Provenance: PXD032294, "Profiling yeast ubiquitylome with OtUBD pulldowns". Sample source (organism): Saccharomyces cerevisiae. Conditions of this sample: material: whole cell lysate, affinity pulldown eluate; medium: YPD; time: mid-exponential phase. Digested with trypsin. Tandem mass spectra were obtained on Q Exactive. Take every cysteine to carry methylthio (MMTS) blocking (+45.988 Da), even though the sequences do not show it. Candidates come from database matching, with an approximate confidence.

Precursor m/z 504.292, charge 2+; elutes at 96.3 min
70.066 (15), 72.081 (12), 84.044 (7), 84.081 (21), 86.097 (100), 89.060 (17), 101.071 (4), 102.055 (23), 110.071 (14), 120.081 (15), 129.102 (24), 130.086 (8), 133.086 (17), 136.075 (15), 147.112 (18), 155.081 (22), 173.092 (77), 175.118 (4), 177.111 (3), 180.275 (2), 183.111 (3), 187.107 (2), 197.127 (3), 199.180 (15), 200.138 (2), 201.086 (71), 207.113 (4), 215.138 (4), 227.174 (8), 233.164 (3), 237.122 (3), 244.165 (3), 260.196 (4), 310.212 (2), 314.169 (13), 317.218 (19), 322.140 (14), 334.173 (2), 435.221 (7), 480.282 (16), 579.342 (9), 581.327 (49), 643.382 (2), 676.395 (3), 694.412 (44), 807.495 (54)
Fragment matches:
- 86.097: imm. L/I
- 173.092: a2
- 201.086: b2
- 807.495: y7
- 581.327: y5
- 694.412: y6
- 129.102: y1-18
- 102.055: imm. E
- 84.081: imm. K-17
- 317.218: y3
- 147.112: y1
- 480.282: y4
- 136.075: imm. Y
- 199.180: LL-28 internal
- 322.140: TYG internal
- 314.169: b3
- 227.174: LL internal
- 130.086: y1-17
- 435.221: LTYG internal
- 84.044: imm. E-18
- 260.196: y2
- 215.138: LT internal
- 197.127: LT-18 internal
- 676.395: y6-18
- 334.173: YGL internal
Proposed peptides:
* AELLTYGLK (secure)
Modified residues: none
Formula: C47H78N10O14
Share of listed intensity explained: 80%
Backbone bonds with an ion: 7 of 8
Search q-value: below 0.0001
Organism: Saccharomyces cerevisiae